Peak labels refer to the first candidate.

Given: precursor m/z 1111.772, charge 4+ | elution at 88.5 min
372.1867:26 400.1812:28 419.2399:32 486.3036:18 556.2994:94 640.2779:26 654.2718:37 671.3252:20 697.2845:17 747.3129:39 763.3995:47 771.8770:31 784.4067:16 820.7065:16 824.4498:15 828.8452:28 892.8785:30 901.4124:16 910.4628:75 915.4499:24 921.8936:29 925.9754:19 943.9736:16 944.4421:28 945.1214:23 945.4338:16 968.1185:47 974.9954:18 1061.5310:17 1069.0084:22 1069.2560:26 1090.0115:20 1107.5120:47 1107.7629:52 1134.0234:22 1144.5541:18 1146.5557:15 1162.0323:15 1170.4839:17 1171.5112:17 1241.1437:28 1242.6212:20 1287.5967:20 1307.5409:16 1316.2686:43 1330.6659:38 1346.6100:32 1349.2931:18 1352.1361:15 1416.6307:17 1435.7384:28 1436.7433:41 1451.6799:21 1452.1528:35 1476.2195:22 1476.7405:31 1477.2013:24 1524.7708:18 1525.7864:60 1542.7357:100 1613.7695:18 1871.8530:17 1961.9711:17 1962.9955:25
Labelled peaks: 1542.7357 y13; 556.2994 y4; 1107.7629 prec-NH3⁴⁺ M+1; 1107.5120 prec-NH3⁴⁺; 968.1185 b26³⁺; 747.3129 b13²⁺; 1330.6659 y24²⁺; 654.2718 b12²⁺; 1346.6100 y11; 419.2399 y3; 771.8770 y13²⁺; 892.8785 b15²⁺; 944.4421 b25³⁺; 828.8452 b14²⁺; 400.1812 b4; 372.1867 a4; 915.4499 y7; 1476.2195 y26²⁺; 1451.6799 b26²⁺; 671.3252 y5; 1090.0115 y19²⁺; 1144.5541 y9; 1613.7695 y14; 1871.8530 y16; 1170.4839 b11; 820.7065 b22³⁺; 901.4124 b24³⁺; 784.4067 y6; 1307.5409 b12; 1146.5557 y20²⁺; 1162.0323 b21²⁺
Top candidate: GDNIVSHSDNMHWYQGPTLLGHLEEAPVSDTQMLDHPFR (99%)
PTMs: none
Formula: C194H287N55O62S2
Calculated mass: 4443.0437 Da
Bond coverage: 21 of 38
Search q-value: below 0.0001
From protein: Multifunctional fusion protein (cysC, A1BAB6)
Protein positions: 214-252

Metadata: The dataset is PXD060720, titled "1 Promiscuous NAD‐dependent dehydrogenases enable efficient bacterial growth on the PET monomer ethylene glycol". Origin (species): Paracoccus denitrificans SD1. Proteins were subjected to digestion with trypsin. Spectra were acquired by HCD fragmentation; the instrument was Orbitrap Exploris 480.